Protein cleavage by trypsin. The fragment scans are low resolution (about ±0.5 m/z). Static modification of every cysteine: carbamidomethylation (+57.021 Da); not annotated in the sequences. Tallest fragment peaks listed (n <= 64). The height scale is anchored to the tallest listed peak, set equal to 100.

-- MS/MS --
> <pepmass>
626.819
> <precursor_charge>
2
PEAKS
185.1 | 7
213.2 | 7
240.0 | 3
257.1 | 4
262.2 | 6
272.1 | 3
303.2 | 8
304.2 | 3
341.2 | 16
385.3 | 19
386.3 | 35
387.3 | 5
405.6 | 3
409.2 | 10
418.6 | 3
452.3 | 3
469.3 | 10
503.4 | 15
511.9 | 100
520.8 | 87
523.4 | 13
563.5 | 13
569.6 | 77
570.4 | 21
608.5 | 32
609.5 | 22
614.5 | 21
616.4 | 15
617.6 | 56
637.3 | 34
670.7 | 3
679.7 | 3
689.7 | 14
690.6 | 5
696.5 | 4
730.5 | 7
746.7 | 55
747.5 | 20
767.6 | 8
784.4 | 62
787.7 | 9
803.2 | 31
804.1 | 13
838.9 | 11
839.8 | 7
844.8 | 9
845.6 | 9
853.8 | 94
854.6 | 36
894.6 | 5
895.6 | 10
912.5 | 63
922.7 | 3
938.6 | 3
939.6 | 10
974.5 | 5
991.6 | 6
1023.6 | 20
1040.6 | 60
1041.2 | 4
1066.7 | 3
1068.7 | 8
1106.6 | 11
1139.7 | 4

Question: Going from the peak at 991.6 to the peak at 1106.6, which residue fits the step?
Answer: Spacing 115.0 -> aspartate (D), residue mass 115.0.

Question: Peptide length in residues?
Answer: Number of residues: 10.

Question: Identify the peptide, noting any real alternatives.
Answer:
  IVQQFNNFDK	very strong, 99%

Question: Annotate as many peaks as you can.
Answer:
m/z 520.8: y8++
m/z 912.5: y7
m/z 784.4: y6
m/z 1040.6: y8
m/z 617.6: precursor-H2O++
m/z 637.3: y5
m/z 1023.6: y8-NH3
m/z 341.2: b3
m/z 616.4: b5
m/z 523.4: y4
m/z 1106.6: b9
m/z 469.3: b4
m/z 409.2: y3
m/z 213.2: b2
m/z 185.1: a2
m/z 730.5: b6
m/z 262.2: y2
m/z 991.6: b8
m/z 974.5: b8-NH3
m/z 1139.7: y9
m/z 452.3: b4-NH3

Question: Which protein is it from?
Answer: 3'-5' exonuclease DinG (dinG, Q99U34), residues 765 to 774.

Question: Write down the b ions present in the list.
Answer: b2, b3, b4, b5, b6, b8 and b9.

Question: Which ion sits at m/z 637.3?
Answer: The peak at m/z 637.3 belongs to y5, i.e. the last 5 residues (NNFDK), charge 1+.